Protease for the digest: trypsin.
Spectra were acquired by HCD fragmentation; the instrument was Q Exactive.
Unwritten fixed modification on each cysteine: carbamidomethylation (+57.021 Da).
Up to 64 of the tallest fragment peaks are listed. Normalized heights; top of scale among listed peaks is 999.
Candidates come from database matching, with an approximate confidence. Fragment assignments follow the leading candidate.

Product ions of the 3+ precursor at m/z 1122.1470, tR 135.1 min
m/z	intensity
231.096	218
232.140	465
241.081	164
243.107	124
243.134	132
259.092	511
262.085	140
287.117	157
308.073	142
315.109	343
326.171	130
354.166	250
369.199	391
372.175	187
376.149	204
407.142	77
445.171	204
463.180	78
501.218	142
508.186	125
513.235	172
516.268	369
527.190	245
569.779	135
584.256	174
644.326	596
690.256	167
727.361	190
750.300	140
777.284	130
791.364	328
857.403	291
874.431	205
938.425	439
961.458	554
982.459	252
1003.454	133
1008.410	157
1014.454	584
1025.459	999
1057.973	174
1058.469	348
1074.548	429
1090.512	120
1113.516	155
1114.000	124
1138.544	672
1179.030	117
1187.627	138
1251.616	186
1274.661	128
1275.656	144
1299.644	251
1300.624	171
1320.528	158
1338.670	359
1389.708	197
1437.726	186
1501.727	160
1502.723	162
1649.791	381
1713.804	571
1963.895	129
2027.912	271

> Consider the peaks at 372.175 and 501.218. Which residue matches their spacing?
Taking the difference yields 129.043, in agreement with glutamate (E), residue mass 129.043.

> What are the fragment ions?
ion	m/z
y2 +GR	232.14
y3 +H	369.20
y4 +F	516.27
y6 +GA	644.33
y7 +M[Oxidation]	791.36
y8 +F	938.43
y9 +S	1025.46
y9²⁺	513.24
y10 +L	1138.54
y10²⁺	569.78
y11 +I	1251.62
y12 +S	1338.67
y13 +Y	1501.73
y15 +PD	1713.80
y15²⁺	857.40
y18 +PGC	2027.91
y18²⁺	1014.45
y19²⁺ +S	1057.97
y21²⁺ +NQ	1179.03
b2 +EE	259.09
b3 +L	372.18
b4 +E	501.22
b8	1008.41
y7-CH4SO	727.36
y8-CH4SO	874.43
y9-CH4SO	961.46
y10-CH4SO	1074.55
y11-CH4SO	1187.63
y12-CH4SO	1274.66
y13-CH4SO	1437.73
y18-CH4SO²⁺	982.46
b2-H2O	241.08
b3-H2O	354.17
b5-H2O	584.26
a2	231.10
int. NQ	243.11
int. EL	243.13
int. TC	262.09
int. CM[Oxidation]	308.07
int. PDY	376.15
int. CM[Oxidation]V	407.14
int. PDYS	463.18
int. TCM[Oxidation]V	508.19
int. PGCPD	527.19
int. PGCPDY	690.26
y19²⁺ M+1	1058.47
y12-CH4SO M+1	1275.66
y13 M+1	1502.72

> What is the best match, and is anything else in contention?
EELETCM[Oxidation]VNQSPGCPDYSILSFM[Oxidation]GAFHGR
Assignment confidence: 99%

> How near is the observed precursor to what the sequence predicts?
Theory gives m/z 1122.1508; the error is then -3.4 ppm.

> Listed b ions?
b2, b3, b4 and b8.

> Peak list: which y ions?
y2, y3, y4, y6, y7, y8, y9, y10, y11, y12, y13, y15, y18, y19 and y21.